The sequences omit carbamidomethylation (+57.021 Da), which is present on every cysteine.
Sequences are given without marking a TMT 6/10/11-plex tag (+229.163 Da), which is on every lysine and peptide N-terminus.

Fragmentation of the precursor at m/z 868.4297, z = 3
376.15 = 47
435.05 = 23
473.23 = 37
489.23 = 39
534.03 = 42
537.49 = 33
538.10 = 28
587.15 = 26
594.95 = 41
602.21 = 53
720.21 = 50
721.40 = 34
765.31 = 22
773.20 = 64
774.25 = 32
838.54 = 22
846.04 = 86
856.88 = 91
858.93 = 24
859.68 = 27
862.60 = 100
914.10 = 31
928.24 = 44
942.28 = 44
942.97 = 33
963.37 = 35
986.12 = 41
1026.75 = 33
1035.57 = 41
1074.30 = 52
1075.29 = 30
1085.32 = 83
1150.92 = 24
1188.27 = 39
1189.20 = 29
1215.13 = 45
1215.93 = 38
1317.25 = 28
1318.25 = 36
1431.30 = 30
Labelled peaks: 435.05 = y3, 489.23 = a3, 534.03 = y4, 537.49 = y9++ or b8++, 587.15 = b9++, 594.95 = y10++, 720.21 = y6, 765.31 = y13++ or b12++, 862.60 = p-H2O+++, 914.10 = y8, 928.24 = b7-NH3, 942.28 = b15++, 1035.57 = b17++, 1074.30 = y9, 1075.29 = y9 isotope, 1085.32 = b18++, 1150.92 = b19++, 1188.27 = y10, 1189.20 = y10 isotope, 1215.13 = b20++, 1317.25 = y11
Likeliest peptide: SISNSQVEVLENCGHSVVMER (firm, 99%)
Precursor mass error: -0.4 ppm
Backbone bonds with an ion: 10 of 20
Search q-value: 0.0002
From protein: Monoacylglycerol lipase ABHD6 (Abhd6, Q8R2Y0)
Observed mass: 2602.267 Da
Order taken from the database: S1-V9, G14-H15, S16-V17

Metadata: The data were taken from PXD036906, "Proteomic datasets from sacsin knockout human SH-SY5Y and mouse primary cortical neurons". Origin (species): Mus musculus. The digestion used trypsin. The spectra were recorded with CID fragmentation. Low-resolution MS/MS; allow 0.5 m/z on fragment masses.